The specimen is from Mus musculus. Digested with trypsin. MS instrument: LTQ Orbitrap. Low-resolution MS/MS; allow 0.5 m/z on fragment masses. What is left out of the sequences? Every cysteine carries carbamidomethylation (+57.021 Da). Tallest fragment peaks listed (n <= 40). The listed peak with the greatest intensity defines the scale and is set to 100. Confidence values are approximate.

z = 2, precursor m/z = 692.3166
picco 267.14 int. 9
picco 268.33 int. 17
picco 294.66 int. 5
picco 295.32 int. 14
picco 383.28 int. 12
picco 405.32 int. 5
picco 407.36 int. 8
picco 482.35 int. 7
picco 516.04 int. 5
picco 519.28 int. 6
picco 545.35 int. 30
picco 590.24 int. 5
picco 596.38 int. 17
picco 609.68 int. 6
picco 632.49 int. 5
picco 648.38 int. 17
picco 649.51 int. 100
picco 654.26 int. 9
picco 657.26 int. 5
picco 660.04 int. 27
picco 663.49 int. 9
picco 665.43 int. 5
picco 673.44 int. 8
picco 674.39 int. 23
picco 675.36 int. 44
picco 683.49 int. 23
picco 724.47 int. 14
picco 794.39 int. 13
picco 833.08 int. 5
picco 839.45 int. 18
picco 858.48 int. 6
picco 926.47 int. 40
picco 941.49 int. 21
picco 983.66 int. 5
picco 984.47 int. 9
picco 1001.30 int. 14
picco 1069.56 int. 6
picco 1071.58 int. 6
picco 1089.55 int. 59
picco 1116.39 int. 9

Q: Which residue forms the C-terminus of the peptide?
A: Residue: arginine (R).

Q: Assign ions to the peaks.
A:
268.33	y2
383.28	y3
482.35	y4
596.38	y5
724.47	y6
839.45	y7
926.47	y8
1089.55	y9
295.32	b2
545.35	b4
1116.39	b9
1071.58	y9-H2O
984.47	b8-NH3
267.14	a2
683.49	p-H2O^2

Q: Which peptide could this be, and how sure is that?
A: FFYSDQNVDSR(+6)
Chance of being right: 99%

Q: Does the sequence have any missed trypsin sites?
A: Zero.

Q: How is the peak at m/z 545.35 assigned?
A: mz=545.35; ion=b4; description=the first 4 residues (FFYS), charge 1+